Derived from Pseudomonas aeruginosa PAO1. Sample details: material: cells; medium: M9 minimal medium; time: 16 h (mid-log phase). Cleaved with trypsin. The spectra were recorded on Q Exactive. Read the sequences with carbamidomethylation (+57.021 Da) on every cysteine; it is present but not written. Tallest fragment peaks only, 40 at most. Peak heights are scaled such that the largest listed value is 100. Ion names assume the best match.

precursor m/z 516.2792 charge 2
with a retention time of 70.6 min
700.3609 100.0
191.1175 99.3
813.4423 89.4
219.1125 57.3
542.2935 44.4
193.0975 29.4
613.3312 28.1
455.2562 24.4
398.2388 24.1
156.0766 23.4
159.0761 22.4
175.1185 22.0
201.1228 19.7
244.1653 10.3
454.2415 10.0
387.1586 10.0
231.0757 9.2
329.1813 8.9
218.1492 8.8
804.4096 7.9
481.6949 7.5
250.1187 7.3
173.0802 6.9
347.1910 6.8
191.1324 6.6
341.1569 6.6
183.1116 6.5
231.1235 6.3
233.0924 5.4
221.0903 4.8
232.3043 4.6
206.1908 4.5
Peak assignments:
  159.0761 internal SA
  183.1116 internal LS-H2O
  191.1175 a2
  201.1228 internal LS
  219.1125 b2
  244.1653 y2
  398.2388 y4
  455.2562 y5
  542.2935 y6
  613.3312 y7
  700.3609 y8
  813.4423 y9
Assignment: AFLSASGPGPK
Est. probability: 50%
Close rivals: AFISASGPGPK [50%]
Observed mass: 1030.544 Da